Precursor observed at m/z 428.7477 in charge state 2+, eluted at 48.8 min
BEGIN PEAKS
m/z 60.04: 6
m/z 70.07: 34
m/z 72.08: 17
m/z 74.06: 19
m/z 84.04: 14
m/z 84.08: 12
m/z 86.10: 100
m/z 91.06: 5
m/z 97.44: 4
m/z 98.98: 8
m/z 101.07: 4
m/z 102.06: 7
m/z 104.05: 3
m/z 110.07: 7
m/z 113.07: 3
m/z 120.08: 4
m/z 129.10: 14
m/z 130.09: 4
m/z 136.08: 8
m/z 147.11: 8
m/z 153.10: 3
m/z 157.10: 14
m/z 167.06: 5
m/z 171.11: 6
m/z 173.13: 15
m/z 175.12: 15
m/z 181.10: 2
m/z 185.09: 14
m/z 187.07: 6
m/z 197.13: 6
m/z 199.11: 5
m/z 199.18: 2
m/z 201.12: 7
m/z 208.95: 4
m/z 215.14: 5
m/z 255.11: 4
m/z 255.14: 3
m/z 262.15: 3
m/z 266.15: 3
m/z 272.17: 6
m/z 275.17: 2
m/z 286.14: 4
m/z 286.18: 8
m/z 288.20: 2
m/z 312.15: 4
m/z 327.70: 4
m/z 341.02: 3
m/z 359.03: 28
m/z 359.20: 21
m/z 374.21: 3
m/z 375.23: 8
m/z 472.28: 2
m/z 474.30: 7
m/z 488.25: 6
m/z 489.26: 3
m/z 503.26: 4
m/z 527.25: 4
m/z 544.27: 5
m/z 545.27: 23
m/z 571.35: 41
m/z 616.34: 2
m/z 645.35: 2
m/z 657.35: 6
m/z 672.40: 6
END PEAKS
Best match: SPTPVLSR
P(correct): 99%
Not ruled out: none
Calculated monoisotopic mass: 855.4814 Da; Mass error: -0.7 ppm; Bond coverage: 6 of 7; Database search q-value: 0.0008; Species: Mus musculus; Measured neutral mass: 855.481 Da
Ion assignments: y1 = 175.12 | y2 = 262.15 | y3 = 375.23 | y4 = 474.30 | y5 = 571.35 | y5²⁺ = 286.18 | y6 = 672.40 | b2 = 185.09 | b3 = 286.14 | y6-H2O²⁺ = 327.70 | a1 = 60.04 | a2 = 157.10 | PT-CO internal = 171.11 | LS-CO internal = 173.13 | PT-H2O internal = 181.10 | PV internal = 197.13 | PT internal = 199.11 | LS internal = 201.12 | imm(P) = 70.07 | imm(V) = 72.08 | imm(T) = 74.06 | imm(L/I) = 86.10

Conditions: Sample species: Mus musculus. Recorded for this sample: material: whole brain lysate immunoprecipitate; treatment: control IgG IP; extract: gel plug in-gel tryptic digest. The proteins were cleaved with trypsin. Instrument: Q Exactive Plus, HCD.